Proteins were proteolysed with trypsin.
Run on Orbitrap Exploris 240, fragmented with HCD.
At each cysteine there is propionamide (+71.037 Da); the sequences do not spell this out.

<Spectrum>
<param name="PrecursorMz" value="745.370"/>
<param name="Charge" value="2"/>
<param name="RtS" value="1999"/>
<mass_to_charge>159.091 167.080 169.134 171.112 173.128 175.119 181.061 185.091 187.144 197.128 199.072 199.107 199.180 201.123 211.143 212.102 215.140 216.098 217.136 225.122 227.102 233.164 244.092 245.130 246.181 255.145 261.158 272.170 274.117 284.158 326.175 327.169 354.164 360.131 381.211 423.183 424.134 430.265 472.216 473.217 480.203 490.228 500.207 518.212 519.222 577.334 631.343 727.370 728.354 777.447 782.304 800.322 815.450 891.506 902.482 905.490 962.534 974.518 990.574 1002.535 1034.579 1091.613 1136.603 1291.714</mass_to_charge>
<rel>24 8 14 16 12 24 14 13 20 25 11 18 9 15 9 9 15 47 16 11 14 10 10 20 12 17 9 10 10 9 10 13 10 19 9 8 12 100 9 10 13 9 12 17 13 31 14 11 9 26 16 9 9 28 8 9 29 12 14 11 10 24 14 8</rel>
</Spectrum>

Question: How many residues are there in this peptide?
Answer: 13 residues.

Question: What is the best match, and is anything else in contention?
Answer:
  [Gln->pyro-Glu]-QLECGQSLFPSVK (prob. 99%)

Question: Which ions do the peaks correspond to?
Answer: 430.27: y4 | 577.33: y5 | 962.53: y9 | 777.45: y7 | 197.13: a2 | 360.13: int CGQ | 782.30: b7-H2O | 246.18: y2 | 225.12: b2 | 326.18: a3 | 354.16: b3 | 284.16: int PSV | 800.32: b7

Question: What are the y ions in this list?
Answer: y2, y4, y5, y7 and y9.

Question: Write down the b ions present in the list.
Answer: b2, b3 and b7.

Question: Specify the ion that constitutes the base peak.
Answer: The identity of the m/z 430.265 peak is y4: the last 4 residues (PSVK), charge 1+.